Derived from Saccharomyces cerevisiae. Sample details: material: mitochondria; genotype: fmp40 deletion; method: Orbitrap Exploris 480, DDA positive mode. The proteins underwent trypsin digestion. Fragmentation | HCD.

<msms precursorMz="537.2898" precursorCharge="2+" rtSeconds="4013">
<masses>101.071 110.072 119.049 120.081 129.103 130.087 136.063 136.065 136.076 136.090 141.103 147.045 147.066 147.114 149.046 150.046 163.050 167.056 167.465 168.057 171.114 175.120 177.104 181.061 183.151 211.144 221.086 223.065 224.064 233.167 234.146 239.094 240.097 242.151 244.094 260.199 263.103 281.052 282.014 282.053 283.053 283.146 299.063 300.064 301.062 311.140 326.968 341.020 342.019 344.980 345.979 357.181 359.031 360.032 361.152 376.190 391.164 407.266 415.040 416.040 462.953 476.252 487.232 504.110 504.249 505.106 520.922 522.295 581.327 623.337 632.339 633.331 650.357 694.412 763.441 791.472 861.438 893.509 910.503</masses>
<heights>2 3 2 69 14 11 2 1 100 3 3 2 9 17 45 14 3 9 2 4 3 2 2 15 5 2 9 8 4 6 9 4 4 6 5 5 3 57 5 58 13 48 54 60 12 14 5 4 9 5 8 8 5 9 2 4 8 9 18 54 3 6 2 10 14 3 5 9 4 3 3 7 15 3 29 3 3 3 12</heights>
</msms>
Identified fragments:
y1 +K 147.114
y2 +I 260.199
y3 +F 407.266
y4 +D 522.295
y5 +Q 650.357
y6 +I 763.441
y7 +F 910.503
b2 +YF 311.140
y1-H2O 129.103
y1-NH3 130.087
y5-H2O 632.339
y5-NH3 633.331
a2 283.146
IQD internal 357.181
DFI internal 376.190
QDF internal 391.164
FIQD internal 504.249
immonium Q 101.071
immonium F 120.081
immonium Y 136.076
What it could be: {"YFIQDFIK": "99%"}
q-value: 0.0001 | Taxon: Saccharomyces cerevisiae | Neutral mass: 1072.565 Da